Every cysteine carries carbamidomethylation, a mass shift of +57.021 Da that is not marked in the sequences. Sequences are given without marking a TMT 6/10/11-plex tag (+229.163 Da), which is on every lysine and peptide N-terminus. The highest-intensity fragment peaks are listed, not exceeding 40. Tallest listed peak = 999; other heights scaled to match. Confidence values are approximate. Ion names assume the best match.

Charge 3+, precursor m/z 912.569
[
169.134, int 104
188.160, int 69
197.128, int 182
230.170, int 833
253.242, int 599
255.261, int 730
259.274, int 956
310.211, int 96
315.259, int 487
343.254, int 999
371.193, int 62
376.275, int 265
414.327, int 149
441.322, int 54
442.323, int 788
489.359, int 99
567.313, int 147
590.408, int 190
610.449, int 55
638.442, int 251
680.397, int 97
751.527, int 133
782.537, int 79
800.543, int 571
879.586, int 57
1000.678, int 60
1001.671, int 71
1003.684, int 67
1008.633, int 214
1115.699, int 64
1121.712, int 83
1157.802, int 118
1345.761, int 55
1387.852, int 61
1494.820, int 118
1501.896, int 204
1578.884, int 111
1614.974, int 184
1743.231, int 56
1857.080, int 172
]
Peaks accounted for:
376.275,y1
489.359,y2
590.408,y3
800.543,y5
1157.802,y6
1387.852,y8
1501.896,y9
1614.974,y10
343.254,b1
442.323,b2
638.442,b4
751.527,b5
879.586,b6
1008.633,b7
1121.712,b8
1578.884,b12
782.537,y5-H2O
315.259,a1
414.327,a2
610.449,a4
169.134,VP-CO internal
197.128,VP internal
310.211,PVL internal
371.193,LQE internal
567.313,PVLQE internal
680.397,PVLQEL internal
230.170,cleaved tag
Top candidate: LVPVLQELLNDDKPLTIK
ID confidence: secure
Modifications: only the fixed ones
Formula: C118[13C]12H222N25[15N]3O34
Share of listed intensity explained: 68%
Precursor neutral mass: 2734.685 Da

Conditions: The sample material stems from Mytilus galloprovincialis. Conditions of this sample: run type: fraction series; material: gills; mixed conditions: control, solvent control (acetone) and TDCPP 10 µg/L at 7 and 28 days; extract: high pH reversed-phase peptide fraction; fraction: fraction 7. The peptides result from digestion with trypsin. Data acquired on LTQ Orbitrap Elite.